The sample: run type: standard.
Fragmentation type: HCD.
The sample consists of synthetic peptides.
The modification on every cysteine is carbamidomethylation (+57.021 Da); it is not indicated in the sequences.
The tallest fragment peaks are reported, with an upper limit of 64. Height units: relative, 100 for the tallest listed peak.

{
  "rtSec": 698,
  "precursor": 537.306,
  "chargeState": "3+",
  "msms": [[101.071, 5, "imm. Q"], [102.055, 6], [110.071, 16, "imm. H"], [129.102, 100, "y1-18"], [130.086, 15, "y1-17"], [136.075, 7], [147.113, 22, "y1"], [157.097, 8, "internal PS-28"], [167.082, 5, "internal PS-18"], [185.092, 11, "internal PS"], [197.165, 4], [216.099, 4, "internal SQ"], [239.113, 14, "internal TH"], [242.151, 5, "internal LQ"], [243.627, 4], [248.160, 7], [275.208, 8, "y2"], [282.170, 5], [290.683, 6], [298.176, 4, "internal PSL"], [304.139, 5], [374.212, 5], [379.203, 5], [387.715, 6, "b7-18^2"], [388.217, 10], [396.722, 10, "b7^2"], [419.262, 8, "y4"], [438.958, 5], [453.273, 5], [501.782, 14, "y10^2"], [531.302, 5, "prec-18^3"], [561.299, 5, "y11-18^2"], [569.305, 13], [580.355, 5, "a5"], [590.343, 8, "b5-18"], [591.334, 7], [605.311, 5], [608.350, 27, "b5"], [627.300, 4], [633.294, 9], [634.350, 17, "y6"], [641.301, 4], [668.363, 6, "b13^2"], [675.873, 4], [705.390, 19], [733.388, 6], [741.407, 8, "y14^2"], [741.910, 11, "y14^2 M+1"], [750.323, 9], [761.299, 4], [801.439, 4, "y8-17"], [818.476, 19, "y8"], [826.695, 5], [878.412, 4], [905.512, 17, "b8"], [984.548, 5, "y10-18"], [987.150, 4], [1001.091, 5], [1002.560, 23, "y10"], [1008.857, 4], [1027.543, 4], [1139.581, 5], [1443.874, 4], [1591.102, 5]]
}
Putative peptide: KLQTHPSLASQGSKK
How sure: 99%
Formula: C69H120N22O22
Backbone bonds with an ion: 8 of 14
Precursor neutral mass: 1608.896 Da